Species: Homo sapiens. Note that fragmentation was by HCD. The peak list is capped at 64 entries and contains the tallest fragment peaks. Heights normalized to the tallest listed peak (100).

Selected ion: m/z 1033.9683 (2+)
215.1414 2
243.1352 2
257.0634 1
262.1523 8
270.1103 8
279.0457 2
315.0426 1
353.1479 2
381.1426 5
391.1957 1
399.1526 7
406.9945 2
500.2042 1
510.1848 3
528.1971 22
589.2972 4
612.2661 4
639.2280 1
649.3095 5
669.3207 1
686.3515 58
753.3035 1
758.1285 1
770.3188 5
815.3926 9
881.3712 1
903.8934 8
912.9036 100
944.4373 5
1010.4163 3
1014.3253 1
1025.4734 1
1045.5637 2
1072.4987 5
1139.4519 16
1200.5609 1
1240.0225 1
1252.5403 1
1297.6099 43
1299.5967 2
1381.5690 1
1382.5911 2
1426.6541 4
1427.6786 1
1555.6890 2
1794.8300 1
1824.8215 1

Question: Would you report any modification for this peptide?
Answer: No.

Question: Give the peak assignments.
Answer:
262.1523  y2
391.1957  y3
589.2972  y5
686.3515  y6
815.3926  y7
944.4373  y8
1072.4987  y9
1200.5609  y10
1297.6099  y11
649.3095  y11^2
1426.6541  y12
1555.6890  y13
912.9036  y16^2
243.1352  b2
770.3188  b7
1252.5403  b11
669.3207  y6-17
903.8934  y16-18^2
215.1414  a2
270.1103  internal-PGD
399.1526  internal-EPGD
528.1971  internal-PGDEE
612.2661  internal-PQQEE

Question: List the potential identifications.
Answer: LEPGDEEPQQEEPPTESR (secure, 99%)

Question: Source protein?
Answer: X antigen family member 3 (XAGE3, Q8WTP9), residues 27 to 44.

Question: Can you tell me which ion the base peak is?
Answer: m/z 912.9036 = y16^2; the last 16 residues (PGDEEPQQEEPPTESR), charge 2+.